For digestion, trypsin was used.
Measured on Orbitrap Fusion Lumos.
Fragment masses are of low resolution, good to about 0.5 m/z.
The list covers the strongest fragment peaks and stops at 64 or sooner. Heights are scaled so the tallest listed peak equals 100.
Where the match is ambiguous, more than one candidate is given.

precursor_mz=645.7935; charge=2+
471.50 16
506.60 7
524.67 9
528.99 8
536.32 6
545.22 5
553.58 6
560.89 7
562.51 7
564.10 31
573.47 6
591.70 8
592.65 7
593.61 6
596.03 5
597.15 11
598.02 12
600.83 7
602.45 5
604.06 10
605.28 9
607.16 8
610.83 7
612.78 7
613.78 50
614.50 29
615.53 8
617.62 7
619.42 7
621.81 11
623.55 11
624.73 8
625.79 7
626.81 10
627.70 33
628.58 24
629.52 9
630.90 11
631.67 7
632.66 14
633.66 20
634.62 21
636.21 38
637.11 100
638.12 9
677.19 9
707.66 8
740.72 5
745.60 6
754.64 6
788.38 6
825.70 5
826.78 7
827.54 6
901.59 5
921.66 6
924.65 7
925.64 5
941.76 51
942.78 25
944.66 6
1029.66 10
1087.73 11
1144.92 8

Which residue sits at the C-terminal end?
K, lysine.

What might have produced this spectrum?
M(+15.99)SDPHNEFLGK
Conf.: 99%
Close rivals: none in contention

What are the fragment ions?
471.50 y8++, 528.99 y9++, 637.11 precursor-H2O++, 941.76 y8, 942.78 y8 isotope

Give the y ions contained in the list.
y8 and y9.

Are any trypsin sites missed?
No.

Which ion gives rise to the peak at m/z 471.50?
You are looking at y8++ at m/z 471.50, which corresponds to the last 8 residues (PHNEFLGK), charge 2+.

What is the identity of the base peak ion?
m/z 637.11 represents precursor-H2O++, namely the whole peptide after loss of water.